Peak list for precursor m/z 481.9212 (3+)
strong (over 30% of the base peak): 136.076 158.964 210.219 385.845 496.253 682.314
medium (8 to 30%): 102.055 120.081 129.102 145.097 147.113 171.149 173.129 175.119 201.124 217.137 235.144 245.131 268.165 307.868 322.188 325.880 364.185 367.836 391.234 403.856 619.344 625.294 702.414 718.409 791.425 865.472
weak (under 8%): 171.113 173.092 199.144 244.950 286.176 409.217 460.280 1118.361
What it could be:
* VVSIYSLGESSFR 0.99
Molecular formula: C65H102N16O21; Precursor mass error: +0.8 ppm; Intensity explained: 37%; From protein: Uncharacterized protein (NVIE_001500, A0A060HFG1); Protein's organism: Nitrososphaera viennensis; Precursor neutral mass: 1442.742 Da
Fragment annotation: 102.055 [imm E]; 120.081 [imm F]; 136.076 [imm Y]; 171.149 [a2]; 175.119 [y1]; 199.144 [b2]; 268.165 [b3-H2O]; 286.176 [b3]; 322.188 [y2]; 364.185 [int(SIY)]; 409.217 [y3]; 496.253 [y4]; 625.294 [y5]; 682.314 [y6]

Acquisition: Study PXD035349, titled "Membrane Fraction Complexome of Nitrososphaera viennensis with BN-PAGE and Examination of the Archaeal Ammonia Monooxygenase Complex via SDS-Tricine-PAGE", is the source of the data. Species sampled: Nitrososphaera viennensis EN76. Conditions of this sample: strain: EN76; material: membrane fraction; medium: freshwater medium with ammonium chloride and pyruvate; setting: continuous bioreactor culture; extract: n-dodecyl-beta-D-maltoside solubilised membrane proteins, gel bands. Digestion enzyme: trypsin. What were the spectra measured on? Q Exactive HF. Peaks come from MaxQuant's processed lists, in which most multiply charged fragments are given as 1+.